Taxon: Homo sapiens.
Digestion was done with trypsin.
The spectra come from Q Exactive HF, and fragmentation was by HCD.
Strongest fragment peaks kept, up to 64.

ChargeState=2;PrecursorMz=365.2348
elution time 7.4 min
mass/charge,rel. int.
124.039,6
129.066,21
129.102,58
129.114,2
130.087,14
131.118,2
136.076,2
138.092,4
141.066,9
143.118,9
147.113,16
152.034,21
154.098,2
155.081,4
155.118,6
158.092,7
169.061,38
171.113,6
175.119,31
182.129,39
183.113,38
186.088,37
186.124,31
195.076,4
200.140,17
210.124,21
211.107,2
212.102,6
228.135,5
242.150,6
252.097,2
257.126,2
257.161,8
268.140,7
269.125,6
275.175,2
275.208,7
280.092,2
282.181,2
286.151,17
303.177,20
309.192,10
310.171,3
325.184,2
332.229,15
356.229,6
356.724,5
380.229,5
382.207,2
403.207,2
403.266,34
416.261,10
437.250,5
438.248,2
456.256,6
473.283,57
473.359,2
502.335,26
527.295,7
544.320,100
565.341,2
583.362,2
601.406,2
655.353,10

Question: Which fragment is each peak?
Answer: 129.102 -> y1-H2O; 403.266 -> y4; 502.335 -> y5; 210.124 -> b2-H2O; 200.140 -> a2; 147.113 -> y1; 332.229 -> y3; 130.087 -> y1-NH3; 309.192 -> b3-H2O; 257.161 -> int AGK; 275.208 -> y2; 356.229 -> precursor-H2O²⁺; 228.135 -> b2; 356.724 -> precursor-NH3²⁺; 380.229 -> b4-H2O; 437.250 -> b5-H2O; 583.362 -> b6; 601.406 -> y6; 565.341 -> b6-H2O; 211.107 -> b2-NH3

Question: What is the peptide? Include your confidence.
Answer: QVVAGKK 99%